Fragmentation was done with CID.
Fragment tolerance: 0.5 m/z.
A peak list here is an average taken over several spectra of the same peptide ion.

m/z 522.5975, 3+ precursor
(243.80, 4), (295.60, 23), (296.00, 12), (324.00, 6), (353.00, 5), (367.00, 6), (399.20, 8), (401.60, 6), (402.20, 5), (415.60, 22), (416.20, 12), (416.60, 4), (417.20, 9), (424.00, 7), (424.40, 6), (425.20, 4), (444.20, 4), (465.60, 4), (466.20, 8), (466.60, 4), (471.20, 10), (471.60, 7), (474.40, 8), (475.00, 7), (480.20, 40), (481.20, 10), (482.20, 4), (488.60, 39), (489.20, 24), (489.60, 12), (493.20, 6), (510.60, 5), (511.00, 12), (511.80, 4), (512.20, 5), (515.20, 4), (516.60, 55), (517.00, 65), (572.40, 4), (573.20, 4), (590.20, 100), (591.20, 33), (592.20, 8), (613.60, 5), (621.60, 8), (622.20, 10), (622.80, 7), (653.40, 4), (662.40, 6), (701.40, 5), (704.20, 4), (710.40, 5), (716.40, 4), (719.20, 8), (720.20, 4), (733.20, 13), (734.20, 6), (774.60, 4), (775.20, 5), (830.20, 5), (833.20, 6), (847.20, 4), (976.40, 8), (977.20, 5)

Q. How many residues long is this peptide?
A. 13 amino acid residues.

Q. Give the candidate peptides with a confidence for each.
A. {"C(cam)YKPLANEPFQAK": 0.99}

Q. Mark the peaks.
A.
y5++: 295.60
a2: 296.00
b2: 324.00
b7-NH3++ or b7-H2O++: 415.60
b8-NH3++ or b8-H2O++: 480.20
b8++: 488.60
y4: 493.20
precursor-H2O+++: 516.60
y5: 590.20
y5 isotope: 591.20
y11++: 622.20
b12++: 710.40
y6: 719.20
y6 isotope: 720.20
b6: 733.20
b6 isotope: 734.20
y7: 833.20
b7: 847.20
b8: 976.40

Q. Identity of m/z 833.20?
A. m/z 833.20 = y7; the last 7 residues (NEPFQAK), charge 1+.